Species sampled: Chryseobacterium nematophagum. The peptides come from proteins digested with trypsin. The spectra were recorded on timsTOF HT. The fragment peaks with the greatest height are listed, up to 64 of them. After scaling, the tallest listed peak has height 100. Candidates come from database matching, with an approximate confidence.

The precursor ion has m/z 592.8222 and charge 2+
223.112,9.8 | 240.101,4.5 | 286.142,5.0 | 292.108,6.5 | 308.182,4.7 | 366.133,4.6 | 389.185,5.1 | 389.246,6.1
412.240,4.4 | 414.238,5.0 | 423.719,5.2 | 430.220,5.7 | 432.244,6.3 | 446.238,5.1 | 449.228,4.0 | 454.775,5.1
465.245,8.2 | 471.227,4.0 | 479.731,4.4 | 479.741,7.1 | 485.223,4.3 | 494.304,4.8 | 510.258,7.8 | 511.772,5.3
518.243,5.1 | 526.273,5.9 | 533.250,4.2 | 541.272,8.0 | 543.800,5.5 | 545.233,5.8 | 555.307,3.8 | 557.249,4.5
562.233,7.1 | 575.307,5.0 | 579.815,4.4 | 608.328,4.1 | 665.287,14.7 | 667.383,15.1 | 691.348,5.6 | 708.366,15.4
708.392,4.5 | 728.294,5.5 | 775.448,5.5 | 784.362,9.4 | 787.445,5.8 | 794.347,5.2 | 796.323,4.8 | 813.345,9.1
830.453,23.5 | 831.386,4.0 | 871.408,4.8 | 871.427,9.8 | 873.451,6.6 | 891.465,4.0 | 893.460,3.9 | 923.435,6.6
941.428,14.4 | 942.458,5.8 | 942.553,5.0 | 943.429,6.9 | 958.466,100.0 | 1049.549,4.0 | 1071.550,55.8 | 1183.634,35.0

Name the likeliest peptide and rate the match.
LISYDKGNFK
Confidence: secure, 99%

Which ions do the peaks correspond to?
b8++ = 446.238 | y4 = 465.245 | y8-NH3++ = 471.227 | y8++ = 479.731 | y6-NH3 = 691.348 | y6 = 708.366 | y7 = 871.427 | b8-H2O = 873.451 | b8 = 891.465 | y8-NH3 = 941.428 | y8 = 958.466 | y9 = 1071.550

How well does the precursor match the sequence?
The m/z calculates to 592.8191, so the error is +5.2 ppm.

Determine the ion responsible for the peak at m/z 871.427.
m/z: 871.427 | Ion: y7 | Description: the last 7 residues (YDKGNFK), charge 1+

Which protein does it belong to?
S9 family peptidase (D1632_12775, A0A3M7L6X9), residues 46 to 55 (other genes whose proteins hold it: 1).

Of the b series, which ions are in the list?
b8.